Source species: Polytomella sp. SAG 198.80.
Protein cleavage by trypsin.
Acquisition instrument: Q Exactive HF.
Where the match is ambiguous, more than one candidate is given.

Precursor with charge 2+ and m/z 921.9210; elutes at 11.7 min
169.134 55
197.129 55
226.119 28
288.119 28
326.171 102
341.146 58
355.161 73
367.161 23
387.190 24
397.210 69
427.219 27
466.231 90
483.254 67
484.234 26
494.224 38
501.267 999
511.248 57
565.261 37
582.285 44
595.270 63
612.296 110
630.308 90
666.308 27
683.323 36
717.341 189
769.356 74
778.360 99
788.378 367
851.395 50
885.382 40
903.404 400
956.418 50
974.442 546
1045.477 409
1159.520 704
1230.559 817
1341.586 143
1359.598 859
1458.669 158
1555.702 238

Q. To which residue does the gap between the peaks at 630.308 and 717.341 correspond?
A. Observed 87.033, residue mass 87.032, matched to serine (S).

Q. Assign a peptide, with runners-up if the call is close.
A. ADTPVEANAADASEPQEK
Match confidence: secure, 99%

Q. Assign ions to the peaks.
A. y4+ (501.267), y13+ (1359.598), y12+ (1230.559), y11+ (1159.520), y9+ (974.442), y10+ (1045.477), y8+ (903.404), y7+ (788.378), y6+ (717.341), y14+ (1458.669), y13-H2O+ (1341.586), y5-H2O+ (612.296), internal PVE (326.171), y15++ (778.360), y5+ (630.308), b5-H2O+ (466.231), y15-H2O++ (769.356), internal EPQ (355.161), internal PVEA (397.210), y4-H2O+ (483.254), b6-H2O+ (595.270), internal PVEAN (511.248), internal PV (197.129), internal PV-CO (169.134), b9-H2O+ (851.395), internal PVEANA (582.285), b3+ (288.119), internal PQ (226.119), b7-H2O+ (666.308), internal TPVE (427.219), b5+ (484.234), y3-NH3+ (387.190), b4-H2O+ (367.161)

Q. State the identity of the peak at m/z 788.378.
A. m/z 788.378 corresponds to y7+, i.e. the last 7 residues (ASEPQEK), charge 1+.

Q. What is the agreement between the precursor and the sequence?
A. theoretical_mz=921.9212; error=-0.3 ppm.